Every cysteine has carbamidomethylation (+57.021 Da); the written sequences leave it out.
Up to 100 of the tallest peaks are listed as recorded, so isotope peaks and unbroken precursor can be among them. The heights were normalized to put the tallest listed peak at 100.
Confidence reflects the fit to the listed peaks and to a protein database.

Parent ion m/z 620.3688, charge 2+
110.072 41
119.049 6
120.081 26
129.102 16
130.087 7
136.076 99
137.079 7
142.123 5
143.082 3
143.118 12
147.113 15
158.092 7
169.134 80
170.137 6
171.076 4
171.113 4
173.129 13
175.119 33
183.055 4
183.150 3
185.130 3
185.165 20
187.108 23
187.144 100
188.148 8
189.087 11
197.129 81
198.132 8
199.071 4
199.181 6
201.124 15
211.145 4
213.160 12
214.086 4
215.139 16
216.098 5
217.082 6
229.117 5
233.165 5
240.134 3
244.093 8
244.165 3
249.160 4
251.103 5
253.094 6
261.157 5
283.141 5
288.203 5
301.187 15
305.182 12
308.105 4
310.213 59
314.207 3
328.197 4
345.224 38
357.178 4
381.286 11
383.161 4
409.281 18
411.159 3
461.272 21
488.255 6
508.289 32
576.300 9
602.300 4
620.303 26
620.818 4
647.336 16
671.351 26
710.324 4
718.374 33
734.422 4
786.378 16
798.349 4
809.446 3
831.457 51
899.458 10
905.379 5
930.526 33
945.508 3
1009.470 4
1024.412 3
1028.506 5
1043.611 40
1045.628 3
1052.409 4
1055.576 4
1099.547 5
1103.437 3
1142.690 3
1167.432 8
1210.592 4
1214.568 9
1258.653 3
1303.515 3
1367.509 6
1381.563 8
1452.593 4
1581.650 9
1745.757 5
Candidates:
1. PVLVLAADGVGTK: high
PTMs: none; Formula: C56H98N14O17; Precursor mass error: -0.3 ppm; Termini: one end was not made by the enzyme
Interpreted peaks: b2 at 197.13; a2 at 169.13; b3 at 310.21; y9 at 831.46; y11 at 1043.61; y8 at 718.37; y10 at 930.53; y5 at 461.27; b4 at 409.28; y7 at 647.34; y1-H2O at 129.10; y1 at 147.11; y3 at 305.18; a4 at 381.29; y6 at 576.30; b2 M+1 at 198.13; internal-ADG at 244.09; y1-NH3 at 130.09; a2 M+1 at 170.14

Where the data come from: Organisms in this study: Spodoptera frugiperda and Trichoplusia ni. Recorded for this sample: strain: Sf21; material: cells; extract: tryptic peptides, high pH reversed-phase prefractionated; method: MaxQuant Andromeda peak list, HCD FTMS. Protein cleavage by trypsin. The software merged each recognised isotope cluster into one peak at charge 1.